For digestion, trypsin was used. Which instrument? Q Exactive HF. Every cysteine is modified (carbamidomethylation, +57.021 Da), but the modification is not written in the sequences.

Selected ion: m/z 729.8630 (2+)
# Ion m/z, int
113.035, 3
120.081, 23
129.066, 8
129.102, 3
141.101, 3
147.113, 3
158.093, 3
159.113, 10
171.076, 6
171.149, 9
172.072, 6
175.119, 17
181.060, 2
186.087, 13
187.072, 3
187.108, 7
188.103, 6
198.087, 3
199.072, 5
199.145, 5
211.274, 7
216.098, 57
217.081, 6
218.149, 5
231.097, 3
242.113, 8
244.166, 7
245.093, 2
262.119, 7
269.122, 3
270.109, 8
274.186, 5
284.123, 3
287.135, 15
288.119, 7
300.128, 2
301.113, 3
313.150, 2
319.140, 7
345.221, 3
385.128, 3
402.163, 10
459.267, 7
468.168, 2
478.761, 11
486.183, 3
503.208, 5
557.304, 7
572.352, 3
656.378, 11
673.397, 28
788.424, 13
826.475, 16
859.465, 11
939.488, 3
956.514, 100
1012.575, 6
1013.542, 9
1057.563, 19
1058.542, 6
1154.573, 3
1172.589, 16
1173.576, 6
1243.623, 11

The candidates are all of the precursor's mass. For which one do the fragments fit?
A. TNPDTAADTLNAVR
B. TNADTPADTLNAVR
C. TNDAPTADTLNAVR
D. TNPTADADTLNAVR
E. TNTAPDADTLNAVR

Option: B; peptide: TNADTPADTLNAVR.

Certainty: 0.99
Marked peaks: 175.119 y1 +R, 274.186 y2 +V, 345.221 y3 +A, 459.267 y4 +N, 572.352 y5 +L, 673.397 y6 +T, 788.424 y7 +D, 859.465 y8 +A, 956.514 y9 +P, 478.761 y9 2+, 1057.563 y10 +T, 1172.589 y11 +D, 1243.623 y12 +A, 216.098 b2 +TN, 287.135 b3 +A, 402.163 b4 +D, 503.208 b5 +T, 158.093 y1-NH3, 656.378 y6-NH3, 939.488 y9-NH3, 1154.573 y11-H2O, 198.087 b2-H2O, 199.072 b2-NH3, 269.122 b3-H2O, 270.109 b3-NH3, 486.183 b5-NH3, 188.103 a2, 186.087 internal NA, 187.072 internal AD, 217.081 internal DT, 284.123 internal PAD, 288.119 internal ADT, 301.113 internal NAD